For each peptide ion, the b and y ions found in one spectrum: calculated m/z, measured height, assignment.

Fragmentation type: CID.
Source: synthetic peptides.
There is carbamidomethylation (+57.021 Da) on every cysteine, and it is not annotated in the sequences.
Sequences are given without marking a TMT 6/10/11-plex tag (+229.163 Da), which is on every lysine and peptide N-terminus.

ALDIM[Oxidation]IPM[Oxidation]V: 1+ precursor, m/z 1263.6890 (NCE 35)
414.291 20 b2
529.318 170 b3
642.402 120 b4
789.438 360 b5
902.522 999 b6
999.575 20 b7
1146.610 60 b8

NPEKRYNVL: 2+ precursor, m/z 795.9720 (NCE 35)
344.213 470 b1
345.213 10 y3
441.266 40 b2
511.321 410 y6 2+
542.337 310 b5 2+
570.308 609 b3
624.369 619 y8 2+
664.378 120 y5
680.891 979 b7 2+
730.425 969 b8 2+
927.566 60 b4
1021.636 999 y6
1150.678 30 y7
1246.731 30 b6
1247.731 849 y8
1360.774 20 b7

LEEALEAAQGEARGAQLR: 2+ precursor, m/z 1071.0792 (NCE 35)
343.254 109 b1
416.262 22 y3
472.297 304 b2
487.299 43 y4
544.320 326 y5
578.813 22 y11 2+
601.339 456 b3
614.331 130 y12 2+
672.377 608 b4
700.421 43 y6
735.395 65 y14 2+
770.913 282 y15 2+
771.458 803 y7
785.461 500 b5
799.423 109 b13 2+
827.934 22 b14 2+
835.434 586 y16 2+
863.452 109 b15 2+
899.956 65 y17 2+
900.501 87 y8
914.503 999 b6
927.481 304 b16 2+
957.522 152 y9
984.023 413 b17 2+
985.540 500 b7
1056.578 239 b8
1085.581 43 y10
1156.618 87 y11
1184.636 195 b9
1227.655 391 y12
1241.657 130 b10
1356.698 87 y13
1370.700 391 b11
1441.737 65 b12
1469.782 65 y14
1540.819 109 y15
1597.838 109 b13
1654.860 43 b14
1669.862 43 y16
1725.897 22 b15
1853.955 43 b16
1967.040 195 b17

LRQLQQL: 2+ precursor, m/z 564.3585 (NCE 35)
260.160 40 y2
343.254 60 b1
370.753 60 b4 2+
388.219 10 y3
434.782 450 b5 2+
498.811 829 b6 2+
499.355 999 b2
501.303 30 y4
627.414 30 b3
629.362 10 y5
740.498 100 b4
785.463 90 y6
868.557 280 b5
996.615 20 b6

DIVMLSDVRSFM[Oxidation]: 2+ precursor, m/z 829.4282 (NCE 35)
345.197 100 b1
458.281 100 b2
556.255 20 y4
557.350 140 b3
629.855 80 b9 2+
655.323 639 y5
673.371 60 b10 2+
688.390 140 b4
746.905 160 b11 2+
770.350 40 y6
801.474 280 b5
857.382 40 y7
888.506 60 b6
970.466 40 y8
1003.533 999 b7
1101.507 80 y9
1102.602 60 b8
1200.575 80 y10
1313.659 40 y11

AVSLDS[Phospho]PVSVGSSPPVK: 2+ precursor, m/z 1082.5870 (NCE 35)
376.276 250 y1
400.276 140 b2
475.344 50 y2
487.308 90 b3
543.821 10 y9 2+
572.397 140 y3
600.392 70 b4
669.450 999 y4
715.419 709 b5
725.381 50 y12 2+
756.482 190 y5
839.437 40 y14 2+
843.514 120 y6
882.417 100 b6
900.535 659 y7
932.487 100 y16 2+
979.470 509 b7
999.604 230 y8
1086.636 90 y9
1165.570 30 b9
1185.704 60 y10
1264.639 140 b10
1282.757 879 y11
1321.660 30 b11
1408.692 40 b12
1449.755 120 y12
1495.724 40 b13
1564.782 20 y13
1592.777 40 b14
1677.866 10 y14
1764.898 70 y15
1788.898 80 b16
1863.967 20 y16

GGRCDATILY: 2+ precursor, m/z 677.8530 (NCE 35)
295.165 40 y2
388.190 310 b5 2+
408.249 10 y3
423.708 30 b6 2+
474.232 170 b7 2+
500.314 20 b3
509.297 80 y4
530.774 539 b8 2+
580.334 10 y5
587.316 999 b9 2+
660.345 20 b4
775.372 50 b5
846.409 10 b6
947.457 40 b7
1060.541 110 b8
1173.625 20 b9

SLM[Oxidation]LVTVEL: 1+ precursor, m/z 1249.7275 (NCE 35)
430.286 62 b2
577.322 134 b3
690.406 278 b4
789.474 731 b5
890.522 556 b6
989.590 876 b7
1118.633 999 b8

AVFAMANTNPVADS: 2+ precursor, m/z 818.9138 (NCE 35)
301.207 50 b1
400.276 100 b2
488.235 390 y5
547.344 130 b3
602.278 120 y6
618.381 260 b4
703.326 60 y7
749.422 549 b5
820.459 20 b6
888.406 180 y9
934.502 120 b7
1019.446 110 y10
1035.549 230 b8
1090.483 70 y11
1149.592 999 b9
1237.552 70 y12
1336.620 30 y13
1345.714 60 b11
1416.751 10 b12

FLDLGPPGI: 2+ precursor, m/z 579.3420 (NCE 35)
286.176 170 y3
383.229 859 y4
440.250 300 y5
490.323 30 b2
553.334 70 y6
605.350 90 b3
668.361 20 y7
718.434 390 b4
775.455 999 b5
872.508 260 b6
1026.582 90 b8

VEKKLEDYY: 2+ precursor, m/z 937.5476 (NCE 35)
458.281 10 b2
586.902 30 b4 2+
643.444 40 b5 2+
707.965 120 b6 2+
708.911 40 y7 2+
765.479 999 b7 2+
773.432 10 y8 2+
815.539 10 b3
847.011 70 b8 2+
1059.556 10 y6
1416.814 10 y7
1545.856 10 y8

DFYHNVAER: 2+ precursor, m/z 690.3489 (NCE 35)
304.162 20 y2
345.197 509 b1
363.188 20 y6 2+
375.199 80 y3
396.698 270 b4 2+
444.720 70 y7 2+
453.719 999 b5 2+
474.267 110 y4
492.266 280 b2
503.253 490 b6 2+
518.254 30 y8 2+
538.772 340 b7 2+
588.310 220 y5
603.293 290 b8 2+
655.329 519 b3
725.369 430 y6
792.388 320 b4
888.432 370 y7
906.431 290 b5
1005.499 240 b6
1035.501 729 y8
1076.536 150 b7
1205.579 490 b8

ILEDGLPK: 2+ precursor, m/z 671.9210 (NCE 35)
343.254 200 b1
376.276 70 y1
456.338 160 b2
473.328 999 y2
585.381 240 b3
586.413 100 y3
643.434 859 y4
700.408 969 b4
757.429 190 b5
758.461 250 y5
870.513 539 b6
887.504 160 y6
967.566 10 b7
1000.588 320 y7

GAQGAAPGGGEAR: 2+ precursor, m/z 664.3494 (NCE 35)
246.156 370 y2
287.192 120 b1
322.162 10 y7 2+
357.680 30 y8 2+
358.229 170 b2
375.199 50 y3
421.709 20 y10 2+
432.220 20 y4
485.739 40 y11 2+
486.287 280 b3
489.242 50 y5
543.309 350 b4
546.263 50 y6
614.346 769 b5
643.316 939 y7
685.383 999 b6
714.353 230 y8
782.436 30 b7
785.390 120 y9
839.457 60 b8
842.411 490 y10
896.479 60 b9
953.500 160 b10
970.470 180 y11
1041.507 100 y12
1082.543 609 b11
1153.580 230 b12